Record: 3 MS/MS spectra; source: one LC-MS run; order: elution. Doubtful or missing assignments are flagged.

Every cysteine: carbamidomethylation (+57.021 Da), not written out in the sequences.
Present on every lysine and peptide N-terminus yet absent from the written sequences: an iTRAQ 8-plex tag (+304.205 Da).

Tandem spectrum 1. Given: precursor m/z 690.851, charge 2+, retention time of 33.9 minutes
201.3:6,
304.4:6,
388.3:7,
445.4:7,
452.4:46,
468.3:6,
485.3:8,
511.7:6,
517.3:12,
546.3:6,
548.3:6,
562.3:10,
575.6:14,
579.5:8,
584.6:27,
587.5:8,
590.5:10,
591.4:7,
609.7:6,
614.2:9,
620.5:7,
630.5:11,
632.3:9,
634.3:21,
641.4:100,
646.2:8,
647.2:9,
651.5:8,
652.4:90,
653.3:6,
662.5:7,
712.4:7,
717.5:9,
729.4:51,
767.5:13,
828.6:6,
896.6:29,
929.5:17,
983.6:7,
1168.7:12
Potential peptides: none found
Neutral mass: 1379.687 Da

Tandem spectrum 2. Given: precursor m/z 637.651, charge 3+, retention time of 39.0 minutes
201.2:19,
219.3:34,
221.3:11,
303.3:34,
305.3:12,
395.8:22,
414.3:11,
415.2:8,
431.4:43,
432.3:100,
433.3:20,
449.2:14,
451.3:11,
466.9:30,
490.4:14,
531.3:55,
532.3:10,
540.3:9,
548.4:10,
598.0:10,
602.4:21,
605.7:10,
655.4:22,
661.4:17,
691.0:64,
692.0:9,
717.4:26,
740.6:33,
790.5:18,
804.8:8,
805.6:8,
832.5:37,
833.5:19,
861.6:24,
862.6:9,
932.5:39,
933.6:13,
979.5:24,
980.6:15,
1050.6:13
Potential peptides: no confident match
Neutral mass: 1909.931 Da

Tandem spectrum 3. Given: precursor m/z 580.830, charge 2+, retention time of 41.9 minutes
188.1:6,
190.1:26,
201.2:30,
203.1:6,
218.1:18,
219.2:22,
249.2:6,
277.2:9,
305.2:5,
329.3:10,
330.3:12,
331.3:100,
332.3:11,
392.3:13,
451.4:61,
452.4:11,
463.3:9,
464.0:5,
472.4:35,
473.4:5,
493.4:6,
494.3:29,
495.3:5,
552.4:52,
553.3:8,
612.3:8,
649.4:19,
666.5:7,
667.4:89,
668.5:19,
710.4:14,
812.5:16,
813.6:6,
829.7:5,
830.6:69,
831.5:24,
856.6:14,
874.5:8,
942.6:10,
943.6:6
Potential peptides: no reliable match
Neutral mass: 1159.645 Da

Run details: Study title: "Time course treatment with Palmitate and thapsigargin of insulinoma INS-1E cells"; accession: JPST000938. Species of origin: Rattus rattus. Sample conditions: material: INS-1E insulinoma cells; strain: INS-1E. Protease: trypsin. Instrument = LTQ Orbitrap Velos; fragmentation = CID. MS2 resolution: low (0.5 m/z tolerance).